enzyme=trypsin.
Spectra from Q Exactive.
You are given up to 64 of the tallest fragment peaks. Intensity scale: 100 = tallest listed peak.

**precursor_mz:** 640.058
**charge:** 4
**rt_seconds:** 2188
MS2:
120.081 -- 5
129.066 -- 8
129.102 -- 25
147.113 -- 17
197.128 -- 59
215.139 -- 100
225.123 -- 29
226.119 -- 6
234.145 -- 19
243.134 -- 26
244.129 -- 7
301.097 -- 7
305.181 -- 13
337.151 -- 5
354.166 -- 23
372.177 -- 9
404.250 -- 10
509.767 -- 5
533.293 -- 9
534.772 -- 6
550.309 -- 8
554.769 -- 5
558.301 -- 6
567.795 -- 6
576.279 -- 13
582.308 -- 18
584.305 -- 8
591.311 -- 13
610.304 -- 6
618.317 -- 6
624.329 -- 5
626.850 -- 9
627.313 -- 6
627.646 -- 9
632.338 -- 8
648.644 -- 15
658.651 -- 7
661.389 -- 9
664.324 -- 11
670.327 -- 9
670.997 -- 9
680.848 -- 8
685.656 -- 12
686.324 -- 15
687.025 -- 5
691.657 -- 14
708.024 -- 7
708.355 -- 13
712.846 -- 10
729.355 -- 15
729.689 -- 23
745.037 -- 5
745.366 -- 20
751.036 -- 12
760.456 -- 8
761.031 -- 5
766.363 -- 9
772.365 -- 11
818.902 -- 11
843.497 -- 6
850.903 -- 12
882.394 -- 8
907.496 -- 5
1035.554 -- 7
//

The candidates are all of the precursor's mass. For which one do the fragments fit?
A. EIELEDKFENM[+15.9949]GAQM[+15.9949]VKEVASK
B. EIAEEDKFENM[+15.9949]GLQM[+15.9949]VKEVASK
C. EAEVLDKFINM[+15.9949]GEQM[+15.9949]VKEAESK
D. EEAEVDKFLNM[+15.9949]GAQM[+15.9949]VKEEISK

Selected: A, EIELEDKFENM[+15.9949]GAQM[+15.9949]VKEVASK.

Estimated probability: 99%
Identified fragments:
147.11  y1
234.15  y2
305.18  y3
404.25  y4
533.29  y5
661.39  y6
760.46  y7
907.50  y8
1035.55  y9
582.31  y11++
712.85  y13++
850.90  y15++
610.30  y16+++
648.64  y17+++
691.66  y18+++
729.36  y19+++
772.37  y20+++
243.13  b2
372.18  b3
129.10  y1-H2O
843.50  y8-CH4SO
509.77  y9-NH3++
550.31  y11-CH4SO++
680.85  y13-CH4SO++
818.90  y15-CH4SO++
225.12  b2-H2O
354.17  b3-H2O
215.14  a2
129.07  GA internal
244.13  DK internal
120.08  immonium F
729.69  y19+++ isotope